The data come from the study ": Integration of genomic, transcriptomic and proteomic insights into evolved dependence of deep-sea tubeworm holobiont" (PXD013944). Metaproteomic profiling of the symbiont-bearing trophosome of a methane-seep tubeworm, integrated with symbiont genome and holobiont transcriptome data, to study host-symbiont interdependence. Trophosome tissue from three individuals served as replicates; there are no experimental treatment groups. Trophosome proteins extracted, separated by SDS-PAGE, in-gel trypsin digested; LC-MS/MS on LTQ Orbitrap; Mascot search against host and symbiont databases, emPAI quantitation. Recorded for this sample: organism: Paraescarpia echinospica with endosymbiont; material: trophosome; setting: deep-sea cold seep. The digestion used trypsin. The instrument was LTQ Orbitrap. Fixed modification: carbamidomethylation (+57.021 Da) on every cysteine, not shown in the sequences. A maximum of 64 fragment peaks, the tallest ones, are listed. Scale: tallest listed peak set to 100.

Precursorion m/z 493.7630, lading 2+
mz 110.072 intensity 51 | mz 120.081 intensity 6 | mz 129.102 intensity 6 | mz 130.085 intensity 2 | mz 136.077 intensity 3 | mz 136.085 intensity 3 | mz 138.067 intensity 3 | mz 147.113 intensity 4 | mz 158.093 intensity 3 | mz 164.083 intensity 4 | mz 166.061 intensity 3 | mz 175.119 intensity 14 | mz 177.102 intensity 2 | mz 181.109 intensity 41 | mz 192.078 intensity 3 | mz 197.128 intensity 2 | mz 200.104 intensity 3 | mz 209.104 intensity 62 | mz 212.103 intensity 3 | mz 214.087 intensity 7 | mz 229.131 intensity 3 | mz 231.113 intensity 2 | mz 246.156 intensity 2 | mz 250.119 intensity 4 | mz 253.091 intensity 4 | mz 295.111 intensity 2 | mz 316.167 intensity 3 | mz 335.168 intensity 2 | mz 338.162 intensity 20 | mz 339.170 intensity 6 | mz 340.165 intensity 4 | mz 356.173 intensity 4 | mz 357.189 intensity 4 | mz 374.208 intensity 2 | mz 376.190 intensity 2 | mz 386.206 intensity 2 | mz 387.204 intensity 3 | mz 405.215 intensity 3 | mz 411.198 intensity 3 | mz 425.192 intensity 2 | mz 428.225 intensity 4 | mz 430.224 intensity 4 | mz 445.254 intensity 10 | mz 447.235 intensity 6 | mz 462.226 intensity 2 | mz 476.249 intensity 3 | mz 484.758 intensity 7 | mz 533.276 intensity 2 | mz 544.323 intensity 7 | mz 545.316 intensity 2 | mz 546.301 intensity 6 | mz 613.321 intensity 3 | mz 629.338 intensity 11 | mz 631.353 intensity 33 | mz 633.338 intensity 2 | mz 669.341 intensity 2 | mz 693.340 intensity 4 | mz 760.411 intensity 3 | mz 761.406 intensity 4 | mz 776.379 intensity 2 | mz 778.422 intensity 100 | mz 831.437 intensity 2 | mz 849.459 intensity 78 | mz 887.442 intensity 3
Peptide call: HAFSVAQAR (99%)
Mods: none
Precursor mass error: +2.1 ppm
Intensity explained: 77%
Bonds covered: 7 of 8
Precursor neutral mass: 985.511 Da
Peak labels:
y7: 778.422
y8: 849.459
b2: 209.104
Imm-H: 110.072
a2: 181.109
y6: 631.353
b3-H2O: 338.162
y1: 175.119
y4: 445.254
precursor-H2O++: 484.758
y5: 544.323
Imm-F: 120.081
y3-NH3: 357.189
b3: 356.173
y4-NH3: 428.225
y2-NH3: 229.131
AQ internal: 200.104
y7-H2O: 760.411
y1-NH3: 158.093
AFSV internal: 405.215
y2: 246.156
b4-H2O: 425.192
SVAQ internal: 386.206